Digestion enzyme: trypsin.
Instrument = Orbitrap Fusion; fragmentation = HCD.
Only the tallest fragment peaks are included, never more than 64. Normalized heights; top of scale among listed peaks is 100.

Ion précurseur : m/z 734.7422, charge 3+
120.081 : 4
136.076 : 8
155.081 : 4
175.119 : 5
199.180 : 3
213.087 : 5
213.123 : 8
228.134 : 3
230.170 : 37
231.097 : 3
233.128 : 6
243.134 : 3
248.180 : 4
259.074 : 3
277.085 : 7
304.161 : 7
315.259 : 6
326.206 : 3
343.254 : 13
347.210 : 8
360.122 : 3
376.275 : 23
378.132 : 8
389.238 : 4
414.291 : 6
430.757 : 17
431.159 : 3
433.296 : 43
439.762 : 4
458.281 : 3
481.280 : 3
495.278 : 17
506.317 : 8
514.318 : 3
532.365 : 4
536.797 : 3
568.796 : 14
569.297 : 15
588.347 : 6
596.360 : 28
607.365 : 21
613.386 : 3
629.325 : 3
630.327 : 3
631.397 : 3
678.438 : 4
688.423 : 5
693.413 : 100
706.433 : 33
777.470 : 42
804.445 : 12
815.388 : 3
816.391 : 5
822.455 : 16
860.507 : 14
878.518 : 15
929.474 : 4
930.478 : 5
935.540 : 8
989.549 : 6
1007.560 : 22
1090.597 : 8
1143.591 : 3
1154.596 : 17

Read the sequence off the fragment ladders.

Precursor m/z 734.7422, charge 3+, neutral mass 2201.205 Da.

Beginning at water plus a proton (19.018), read the y ions from the C-terminus:
y1 376.275: +357.257 = K(+229.16)
y2 433.296: +57.021 = G
y3 596.360: +163.064 = Y
y4 693.413: +97.053 = P
y5 822.455: +129.042 = E
y6 935.540: +113.085 = L/I
Step from the last y ion to MH+: 1266.67 = a gap, not read here

b-ion ladder, read starting at the N-terminus, from a single proton (1.007):
b1 343.254: +342.247 = L/I with the terminal +229.16
b2 506.317: +163.063 = Y
b3 607.365: +101.048 = T
b4 706.433: +99.068 = V
b5 777.470: +71.037 = A
b6 878.518: +101.048 = T
b7 1007.560: +129.042 = E
b8 1154.596: +147.036 = M(+15.99)

Given the precursor mass, the b ion at 1154.596 and the y ion at 935.540 break bonds that are 113.08 apart: L/I

Assigned peptide [+229.1629]-LYTVATEM[+15.9949]ILEPYGK[+229.1629], theoretical mass 2201.206 Da. Telling L from I takes more than these masses.

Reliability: 0.99
Assignments:
| m/z | ion |
|---|---|
| 136.08 | imm. Y |
| 213.09 | internal TE-H2O |
| 230.17 | cleaved tag |
| 231.10 | internal TE |
| 243.13 | internal LE |
| 259.07 | internal EM[+15.9949]-H2O |
| 277.09 | internal EM[+15.9949] |
| 315.26 | a1 |
| 343.25 | b1 |
| 347.21 | y4++ |
| 360.12 | internal TEM[+15.9949]-H2O |
| 376.28 | y1 |
| 378.13 | internal TEM[+15.9949] |
| 433.30 | y2 |
| 506.32 | b2 |
| 596.36 | y3 |
| 607.37 | b3 |
| 678.44 | a4 |
| 688.42 | b4-H2O |
| 693.41 | y4 |
| 706.43 | b4 |
| 777.47 | b5 |
| 804.45 | y5-H2O |
| 822.46 | y5 |
| 860.51 | b6-H2O |
| 878.52 | b6 |
| 930.48 | y14++ |
| 935.54 | y6 |
| 989.55 | b7-H2O |
| 1007.56 | b7 |
| 1090.60 | b8-CH4SO |
| 1154.60 | b8 |